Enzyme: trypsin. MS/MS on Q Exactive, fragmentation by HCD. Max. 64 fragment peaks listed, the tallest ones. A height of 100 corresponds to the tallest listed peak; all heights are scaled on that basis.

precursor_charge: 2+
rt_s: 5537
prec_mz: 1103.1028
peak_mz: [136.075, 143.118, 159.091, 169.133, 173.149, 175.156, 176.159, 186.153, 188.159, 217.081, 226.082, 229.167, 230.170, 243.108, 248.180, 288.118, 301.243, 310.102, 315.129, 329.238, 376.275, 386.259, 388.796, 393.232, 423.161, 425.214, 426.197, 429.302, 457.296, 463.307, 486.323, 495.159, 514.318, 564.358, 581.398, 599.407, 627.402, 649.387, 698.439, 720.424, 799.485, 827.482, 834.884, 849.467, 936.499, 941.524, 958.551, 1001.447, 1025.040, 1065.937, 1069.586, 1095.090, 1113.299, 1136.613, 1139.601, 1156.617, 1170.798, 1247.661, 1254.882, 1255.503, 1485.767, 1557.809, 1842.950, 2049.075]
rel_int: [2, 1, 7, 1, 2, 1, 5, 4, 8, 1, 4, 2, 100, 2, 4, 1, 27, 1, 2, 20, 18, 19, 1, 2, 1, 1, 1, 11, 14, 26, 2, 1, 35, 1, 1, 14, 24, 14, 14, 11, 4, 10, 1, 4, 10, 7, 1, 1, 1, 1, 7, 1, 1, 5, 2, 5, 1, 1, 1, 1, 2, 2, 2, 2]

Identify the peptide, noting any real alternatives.
[+229.1629]-VGAGLAENQSLSEAWSK[+229.1629], very high

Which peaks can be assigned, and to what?
376.275 [y1] | 463.307 [y2] | 649.387 [y3] | 720.424 [y4] | 849.467 [y5] | 936.499 [y6] | 1136.613 [y8] | 329.238 [b1] | 386.259 [b2] | 457.296 [b3] | 514.318 [b4] | 627.402 [b5] | 698.439 [b6] | 827.482 [b7] | 941.524 [b8] | 1069.586 [b9] | 1156.617 [b10] | 1485.767 [b13] | 301.243 [a1] | 429.302 [a3] | 486.323 [a4] | 599.407 [a5] | 799.485 [a7] | 217.081 [internal SE] | 243.108 [internal NQ] | 288.118 [internal SEA] | 315.129 [internal AEN] | 159.091 [Imm-W] | 230.170 [cleaved tag]

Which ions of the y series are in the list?
y1, y2, y3, y4, y5, y6 and y8.